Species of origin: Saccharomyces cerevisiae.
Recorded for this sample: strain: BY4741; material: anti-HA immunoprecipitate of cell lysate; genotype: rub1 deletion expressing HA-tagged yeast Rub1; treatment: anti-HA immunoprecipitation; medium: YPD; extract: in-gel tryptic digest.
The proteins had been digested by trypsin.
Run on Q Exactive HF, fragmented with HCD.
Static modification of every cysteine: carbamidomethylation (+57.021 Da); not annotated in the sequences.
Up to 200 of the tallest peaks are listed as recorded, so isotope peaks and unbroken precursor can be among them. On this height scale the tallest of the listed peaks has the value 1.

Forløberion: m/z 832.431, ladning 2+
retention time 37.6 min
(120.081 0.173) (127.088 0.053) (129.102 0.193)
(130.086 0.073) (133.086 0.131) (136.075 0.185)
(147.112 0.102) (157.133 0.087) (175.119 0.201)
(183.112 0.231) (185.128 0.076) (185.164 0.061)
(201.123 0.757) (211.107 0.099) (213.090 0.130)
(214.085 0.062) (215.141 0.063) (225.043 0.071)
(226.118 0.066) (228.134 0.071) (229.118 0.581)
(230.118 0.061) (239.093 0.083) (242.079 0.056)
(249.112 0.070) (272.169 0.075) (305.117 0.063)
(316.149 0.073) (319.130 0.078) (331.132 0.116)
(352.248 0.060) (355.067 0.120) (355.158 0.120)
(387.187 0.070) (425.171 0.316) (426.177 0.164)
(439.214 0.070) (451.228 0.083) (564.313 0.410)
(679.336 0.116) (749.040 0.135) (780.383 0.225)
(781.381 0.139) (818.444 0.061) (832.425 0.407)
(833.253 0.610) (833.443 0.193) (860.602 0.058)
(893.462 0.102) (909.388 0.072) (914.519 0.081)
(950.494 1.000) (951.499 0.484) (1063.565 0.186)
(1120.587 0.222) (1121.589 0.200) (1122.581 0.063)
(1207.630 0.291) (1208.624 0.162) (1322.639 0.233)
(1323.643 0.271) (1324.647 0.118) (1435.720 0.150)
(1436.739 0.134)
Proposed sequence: EVLDSGIGLTDLFER
Match confidence: near certain
Not ruled out: none found
Mods: none | Chemical formula: C73H118N18O26 | Explained intensity: 61% | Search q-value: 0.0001 | From protein: Chromatin structure-remodeling complex subunit RSC2 (RSC2, Q06488) | Protein positions: 291-305 | Measured neutral mass: 1662.847 Da | Stretches of unproven order: E1-V2, F13-E14
Fragment matches:
imm F	120.081
y1	175.119
a2	201.123
b2-H2O	211.107
internal GIG	228.134
b2	229.118
internal LDS	316.149
internal GLTD	387.187
b4-H2O	439.214
y3	451.228
y4	564.313
y5	679.336
y6	780.383
y6 M+1	781.381
p(2+)	832.425
y7	893.462
y8	950.494
y8 M+1	951.499
y9	1063.565
y10	1120.587
y10 M+1	1121.589
y11	1207.630
y11 M+1	1208.624
y12	1322.639
y12 M+1	1323.643
y12 M+2	1324.647
y13	1435.720